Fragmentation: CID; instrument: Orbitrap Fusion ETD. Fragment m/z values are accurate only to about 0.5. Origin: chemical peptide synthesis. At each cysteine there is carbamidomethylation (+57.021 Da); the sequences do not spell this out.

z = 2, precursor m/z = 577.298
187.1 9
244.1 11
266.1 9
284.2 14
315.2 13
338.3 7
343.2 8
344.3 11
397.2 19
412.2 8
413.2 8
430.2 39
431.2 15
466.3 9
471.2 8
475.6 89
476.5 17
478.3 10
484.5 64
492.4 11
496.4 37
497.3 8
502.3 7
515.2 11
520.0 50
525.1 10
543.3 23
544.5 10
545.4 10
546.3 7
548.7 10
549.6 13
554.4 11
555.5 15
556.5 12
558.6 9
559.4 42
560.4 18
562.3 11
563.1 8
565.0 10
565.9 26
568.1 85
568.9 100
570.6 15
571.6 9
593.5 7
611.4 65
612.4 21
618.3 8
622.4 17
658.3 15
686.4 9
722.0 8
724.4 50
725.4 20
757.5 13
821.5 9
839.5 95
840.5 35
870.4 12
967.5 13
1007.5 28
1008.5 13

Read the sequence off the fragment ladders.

The uncharged mass of the precursor at m/z 577.298 (2+) is 1152.581 Da.

Reading the y ions from the C-terminus, with water plus a proton (19.018) as the start:
y2 284.2: +265.2 = a gap that could be H + K/Q
y3 397.2: +113.0 = L/I
y4 496.4: +99.2 = V
y5 611.4: +115.0 = D
y6 724.4: +113.0 = L/I
y7 839.5: +115.1 = D
y8 967.5: +128.0 = K/Q
MH+ - last y ion: 186.1 = a gap that could be W, or A + D, or E + G, or S + V

b ladder from the N-terminus, baseline proton = 1.007:
b(n) 187.1: +186.1 = a gap that could be W, or A + D, or E + G, or S + V
b(n) 315.2: +128.1 = K/Q
b(n) 430.2: +115.0 = D
b(n) 543.3: +113.1 = L/I
b(n) 658.3: +115.0 = D
b(n) 757.5: +99.2 = V
b(n) 870.4: +112.9 = L/I
b(n) 1007.5: +137.1 = H
Gap from the last b ion to MH+ - H2O: 128.1 = K/Q

These steps get as far as [186.1 Da](K/Q)DLDVLH(K/Q), leaving the gaps open. Read L as L or I.

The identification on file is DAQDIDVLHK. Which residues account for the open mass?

186.1 Da is DA, whose residues add up to 186.064.
Whole peptide: calculated 1152.578 Da, measured 1152.581.

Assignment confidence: 99%
Annotated peaks: 187.1 = b2; 266.1 = y2-H2O; 284.2 = y2; 315.2 = b3; 397.2 = y3; 412.2 = b4-H2O; 413.2 = b4-NH3; 430.2 = b4; 431.2 = b4 iso1; 478.3 = y4-H2O; 484.5 = y8 2+; 496.4 = y4; 497.3 = y4 iso1; 520.0 = y9 2+; 543.3 = b5; 568.1 = precursor-H2O 2+; 593.5 = y5-H2O; 611.4 = y5; 612.4 = y5 iso1; 658.3 = b6; 724.4 = y6; 725.4 = y6 iso1; 757.5 = b7; 821.5 = y7-H2O; 839.5 = y7; 840.5 = y7 iso1; 870.4 = b8; 967.5 = y8; 1007.5 = b9; 1008.5 = b9 iso1